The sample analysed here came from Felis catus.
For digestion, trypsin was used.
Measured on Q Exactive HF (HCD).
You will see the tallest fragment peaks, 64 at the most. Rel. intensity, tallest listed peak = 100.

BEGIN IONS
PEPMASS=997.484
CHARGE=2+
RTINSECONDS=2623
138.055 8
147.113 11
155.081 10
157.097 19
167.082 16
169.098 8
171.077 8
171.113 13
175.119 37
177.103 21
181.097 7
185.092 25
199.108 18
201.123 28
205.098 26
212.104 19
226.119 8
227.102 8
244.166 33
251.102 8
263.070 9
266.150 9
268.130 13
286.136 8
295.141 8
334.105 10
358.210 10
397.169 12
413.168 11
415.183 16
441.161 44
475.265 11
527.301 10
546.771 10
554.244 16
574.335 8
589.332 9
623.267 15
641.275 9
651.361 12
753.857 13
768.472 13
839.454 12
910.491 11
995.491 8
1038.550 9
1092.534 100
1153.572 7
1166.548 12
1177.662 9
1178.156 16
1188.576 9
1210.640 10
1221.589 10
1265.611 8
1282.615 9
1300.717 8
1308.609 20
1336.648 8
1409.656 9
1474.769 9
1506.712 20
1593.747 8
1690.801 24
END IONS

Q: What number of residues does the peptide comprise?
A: It contains 19 residues.

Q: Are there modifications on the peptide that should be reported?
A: Negative.

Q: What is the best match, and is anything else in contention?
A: GFVPSPTSEPGGYESLVDR (0.99)

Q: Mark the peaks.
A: 175.12 -> y1 | 177.10 -> a2 | 205.10 -> b2 | 212.10 -> int. PGG | 415.18 -> int. PTSE | 546.77 -> y10²⁺ | 589.33 -> y5 | 753.86 -> y14²⁺ | 995.49 -> y9 | 1092.53 -> y10 | 1221.59 -> y11 | 1308.61 -> y12 | 1409.66 -> y13 | 1506.71 -> y14 | 1593.75 -> y15 | 1690.80 -> y16

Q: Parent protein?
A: Valine--tRNA ligase (VARS1, A0ABI7Y7N7), residues 968 to 986.

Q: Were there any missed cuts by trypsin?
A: Missed sites: 0.